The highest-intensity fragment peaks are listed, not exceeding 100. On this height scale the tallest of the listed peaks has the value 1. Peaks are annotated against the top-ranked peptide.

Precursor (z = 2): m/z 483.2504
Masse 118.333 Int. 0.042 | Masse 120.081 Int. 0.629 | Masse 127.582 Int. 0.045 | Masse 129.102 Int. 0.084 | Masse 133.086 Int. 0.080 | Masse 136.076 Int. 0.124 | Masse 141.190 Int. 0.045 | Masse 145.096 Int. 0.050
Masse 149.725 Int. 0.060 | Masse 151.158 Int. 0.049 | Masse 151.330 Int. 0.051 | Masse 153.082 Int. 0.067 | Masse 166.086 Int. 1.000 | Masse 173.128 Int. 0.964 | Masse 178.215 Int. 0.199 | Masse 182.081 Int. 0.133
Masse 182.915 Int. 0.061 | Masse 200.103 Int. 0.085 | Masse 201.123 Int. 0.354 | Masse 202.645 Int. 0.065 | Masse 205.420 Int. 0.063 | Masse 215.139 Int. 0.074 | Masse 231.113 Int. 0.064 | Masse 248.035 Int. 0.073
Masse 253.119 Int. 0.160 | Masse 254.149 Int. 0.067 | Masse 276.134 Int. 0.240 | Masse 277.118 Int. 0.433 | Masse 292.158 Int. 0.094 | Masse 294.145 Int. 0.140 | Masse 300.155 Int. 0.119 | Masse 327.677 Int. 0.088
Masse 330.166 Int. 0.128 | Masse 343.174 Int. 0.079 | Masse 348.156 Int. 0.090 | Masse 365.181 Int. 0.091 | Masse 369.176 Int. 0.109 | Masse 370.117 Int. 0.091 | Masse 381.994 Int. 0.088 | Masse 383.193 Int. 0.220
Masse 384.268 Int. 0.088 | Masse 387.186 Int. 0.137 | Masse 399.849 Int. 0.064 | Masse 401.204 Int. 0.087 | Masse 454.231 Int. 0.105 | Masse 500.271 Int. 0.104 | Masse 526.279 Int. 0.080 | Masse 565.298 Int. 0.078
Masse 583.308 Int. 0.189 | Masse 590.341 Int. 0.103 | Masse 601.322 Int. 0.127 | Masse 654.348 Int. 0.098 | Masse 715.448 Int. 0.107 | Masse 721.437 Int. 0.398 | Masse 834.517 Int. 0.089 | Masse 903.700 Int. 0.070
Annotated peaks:
ion	m/z
y1	166.086
a2	173.128
imm F	120.081
y2-NH3	277.118
b2	201.123
y2-H2O	276.134
b6-H2O	583.308
y2	294.145
b4	387.186
internal-DLT	330.166
b6	601.322
internal-LAD	300.155
b4-H2O	369.176
b5	500.271
b7-H2O	654.348
y3	365.181
y3-NH3	348.156
internal-ADLT	401.204
internal-AQ	200.103
internal-LT	215.139
b3-H2O	254.149
Likeliest peptide: SLADLTAQF
Certainty: very strong, 99%
Modifications: none | Calculated monoisotopic mass: 964.4866 Da | Error: -0.3 ppm | Bonds covered: 6 of 8 | Protein match: Protein THEMIS2 (THEMIS2, Q5TEJ8) | Order not shown by the fragments: S1-L2, A3-D4

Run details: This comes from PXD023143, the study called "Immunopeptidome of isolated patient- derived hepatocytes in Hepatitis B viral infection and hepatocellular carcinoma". Sample species: Homo sapiens. Recorded for this sample: extract: HLA-I bound peptides (immunoprecipitation). Protease treatment was omitted before the peptides were measured. Acquisition details: instrument Orbitrap Fusion Lumos, fragmentation HCD.